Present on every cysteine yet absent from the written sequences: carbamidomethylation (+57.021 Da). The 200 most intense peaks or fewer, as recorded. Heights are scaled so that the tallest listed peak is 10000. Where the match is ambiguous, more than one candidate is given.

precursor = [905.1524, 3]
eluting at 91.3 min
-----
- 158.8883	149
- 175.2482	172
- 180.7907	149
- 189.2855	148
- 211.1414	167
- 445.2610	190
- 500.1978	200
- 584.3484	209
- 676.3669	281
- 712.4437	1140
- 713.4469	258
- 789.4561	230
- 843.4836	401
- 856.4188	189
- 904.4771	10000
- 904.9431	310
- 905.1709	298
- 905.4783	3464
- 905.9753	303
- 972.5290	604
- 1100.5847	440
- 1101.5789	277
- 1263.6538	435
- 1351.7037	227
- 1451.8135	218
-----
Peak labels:
m/z 445.2610: b8++
m/z 676.3669: b12++
m/z 712.4437: y6
m/z 713.4469: y6 13C
m/z 843.4836: y7
m/z 856.4188: y14++
m/z 972.5290: y8
m/z 1100.5847: y9
m/z 1101.5789: y9 13C
m/z 1263.6538: y10
ID: KPKPNPNLLFSDVYQEMPAQLRK 90%
Mods: none
Chemical formula: C123H197N33O34S
Calculated mass: 2712.4421 Da
Precursor error: -2.5 ppm
Share of listed intensity explained: 21%
Bond coverage: 8 of 22
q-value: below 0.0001
Precursor neutral mass: 2712.435 Da

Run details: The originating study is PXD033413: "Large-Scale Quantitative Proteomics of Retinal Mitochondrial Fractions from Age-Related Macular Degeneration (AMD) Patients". In terms of species, the sample is from Homo sapiens. Recorded for this sample: material: retinal pigment epithelium, organelle-enriched fraction; clinical group: no AMD (Minnesota Grading System stage 1). The protease here was trypsin. Instrument for these spectra: Orbitrap Fusion Lumos.